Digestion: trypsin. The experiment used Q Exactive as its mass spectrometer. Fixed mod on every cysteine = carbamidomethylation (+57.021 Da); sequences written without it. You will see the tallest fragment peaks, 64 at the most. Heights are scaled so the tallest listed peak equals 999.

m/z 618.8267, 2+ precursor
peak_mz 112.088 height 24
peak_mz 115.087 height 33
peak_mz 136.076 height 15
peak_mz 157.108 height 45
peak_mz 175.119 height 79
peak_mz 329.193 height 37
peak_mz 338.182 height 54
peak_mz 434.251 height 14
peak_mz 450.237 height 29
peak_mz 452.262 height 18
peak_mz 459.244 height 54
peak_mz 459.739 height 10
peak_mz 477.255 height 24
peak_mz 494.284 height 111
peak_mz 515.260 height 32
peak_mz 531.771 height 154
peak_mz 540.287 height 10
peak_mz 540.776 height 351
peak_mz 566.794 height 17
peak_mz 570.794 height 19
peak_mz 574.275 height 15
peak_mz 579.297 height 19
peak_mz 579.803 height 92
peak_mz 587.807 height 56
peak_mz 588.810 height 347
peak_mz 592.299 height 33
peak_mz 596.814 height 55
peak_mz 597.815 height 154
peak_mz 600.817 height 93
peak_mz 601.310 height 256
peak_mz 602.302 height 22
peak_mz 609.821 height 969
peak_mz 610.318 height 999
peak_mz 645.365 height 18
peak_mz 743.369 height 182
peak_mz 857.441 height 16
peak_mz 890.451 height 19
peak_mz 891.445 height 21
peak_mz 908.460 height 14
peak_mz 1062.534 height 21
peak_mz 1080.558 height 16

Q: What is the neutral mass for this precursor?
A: 1235.639 Da [(m/z − 1.00728) × 2].

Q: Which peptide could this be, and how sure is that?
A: {"ATRGELDRYR": "confident"}

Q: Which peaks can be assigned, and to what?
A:
- 610.32: prec-NH3++
- 609.82: prec-H2O++
- 743.37: b7
- 531.77: b9++
- 494.28: y3
- 175.12: y1
- 338.18: y2
- 157.11: y1-H2O
- 329.19: b3
- 515.26: b5
- 450.24: b8++
- 477.26: y3-NH3
- 112.09: R-NH3 immonium
- 1062.53: b9
- 890.45: y7-H2O
- 136.08: Y immonium
- 908.46: y7

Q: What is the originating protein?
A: Branched-chain-amino-acid aminotransferase (ilvE, Q0RDJ5), residues 281 to 290.

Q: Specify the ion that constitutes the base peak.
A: It is prec-NH3++ at m/z 610.318: the whole peptide after loss of ammonia.